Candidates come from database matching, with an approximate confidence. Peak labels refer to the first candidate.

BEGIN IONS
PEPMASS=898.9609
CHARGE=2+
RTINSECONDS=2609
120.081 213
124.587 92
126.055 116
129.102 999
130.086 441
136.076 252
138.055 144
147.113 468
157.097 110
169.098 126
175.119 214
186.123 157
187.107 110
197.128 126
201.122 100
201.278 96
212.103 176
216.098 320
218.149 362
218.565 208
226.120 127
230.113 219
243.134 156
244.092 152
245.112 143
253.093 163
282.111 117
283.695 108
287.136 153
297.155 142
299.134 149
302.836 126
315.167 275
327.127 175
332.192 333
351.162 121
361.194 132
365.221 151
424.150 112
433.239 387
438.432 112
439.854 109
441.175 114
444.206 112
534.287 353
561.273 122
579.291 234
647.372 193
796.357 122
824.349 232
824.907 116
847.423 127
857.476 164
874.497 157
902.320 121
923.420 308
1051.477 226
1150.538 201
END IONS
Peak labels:
- 147.113: y1
- 218.149: y2
- 332.192: y3
- 433.239: y4
- 534.287: y5
- 647.372: y6
- 874.497: y8
- 244.092: b3
- 824.349: b8
- 923.420: b9
- 1051.477: b10
- 1150.538: b11
- 129.102: y1-H2O
- 130.086: y1-NH3
- 201.122: y2-NH3
- 315.167: y3-NH3
- 857.476: y8-NH3
- 327.127: b4-H2O
- 441.175: b5-H2O
- 216.098: a3
- 796.357: a8
- 253.093: DH internal
- 287.136: ATN internal
- 444.206: TNLD internal
Likeliest peptide: GDATNLDHVQVLTTNAK [very strong]
Modified residues: none; Elemental formula: C75H125N23O28; Monoisotopic mass: 1795.9064 Da; Mass error: +0.4 ppm; Matched intensity: 57%; Bond coverage: 10 of 16; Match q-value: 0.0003; Observed mass: 1795.907 Da

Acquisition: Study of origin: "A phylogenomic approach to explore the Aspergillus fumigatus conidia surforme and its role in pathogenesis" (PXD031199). Experimental condition: material: conidial surface peptides (trypsin shaving); medium: potato dextrose agar. Digestion protease: trypsin. Instrument | Q Exactive HF.